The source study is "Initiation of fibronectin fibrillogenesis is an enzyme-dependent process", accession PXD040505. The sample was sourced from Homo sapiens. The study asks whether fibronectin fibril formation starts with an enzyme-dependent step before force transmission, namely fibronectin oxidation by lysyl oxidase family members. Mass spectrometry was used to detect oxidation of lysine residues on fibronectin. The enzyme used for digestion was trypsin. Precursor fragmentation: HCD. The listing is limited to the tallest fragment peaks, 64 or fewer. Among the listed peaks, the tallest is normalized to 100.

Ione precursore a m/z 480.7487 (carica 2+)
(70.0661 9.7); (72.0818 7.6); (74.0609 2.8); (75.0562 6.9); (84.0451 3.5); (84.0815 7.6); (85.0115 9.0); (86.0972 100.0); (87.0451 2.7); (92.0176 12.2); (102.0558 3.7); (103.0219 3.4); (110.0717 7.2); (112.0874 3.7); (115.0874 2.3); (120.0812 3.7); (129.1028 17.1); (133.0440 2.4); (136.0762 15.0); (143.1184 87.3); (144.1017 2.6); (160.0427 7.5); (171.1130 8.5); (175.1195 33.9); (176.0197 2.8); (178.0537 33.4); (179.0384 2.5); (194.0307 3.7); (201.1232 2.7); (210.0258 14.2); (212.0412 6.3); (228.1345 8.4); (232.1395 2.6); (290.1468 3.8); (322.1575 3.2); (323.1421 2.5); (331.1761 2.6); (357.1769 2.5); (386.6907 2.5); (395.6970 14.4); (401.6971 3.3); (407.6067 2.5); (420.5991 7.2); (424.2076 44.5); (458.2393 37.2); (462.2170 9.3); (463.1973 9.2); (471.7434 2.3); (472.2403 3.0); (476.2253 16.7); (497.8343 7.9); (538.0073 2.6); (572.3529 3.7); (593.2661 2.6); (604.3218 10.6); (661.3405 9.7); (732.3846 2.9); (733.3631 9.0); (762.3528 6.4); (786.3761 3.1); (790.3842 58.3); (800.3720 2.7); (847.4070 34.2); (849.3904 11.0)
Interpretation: IGE(+57.02)KWDR
Probability: 35%
Runners-up: IGEK(+57.02)WDR (25%); (+57.02)-IGEKWDR (15%)
The doubt is over which residue is modified.
Precursor neutral mass: 959.483 Da
Fragment matches under the best match: {"immonium K-NH3": 84.08, "immonium L/I": 86.10, "immonium R-NH3": 112.09, "a(2)+": 143.12, "b(2)+": 171.11, "y(1)+": 175.12, "y(2)+": 290.15, "b(3)+": 357.18, "y(5)-H2O++": 386.69, "y(5)++": 395.70, "y(6)++": 424.21, "parent-H2O++": 471.74, "parent-NH3++": 472.24, "y(3)+": 476.23, "y(4)+": 604.32, "b(6)+": 786.38, "y(5)+": 790.38, "y(6)+": 847.41}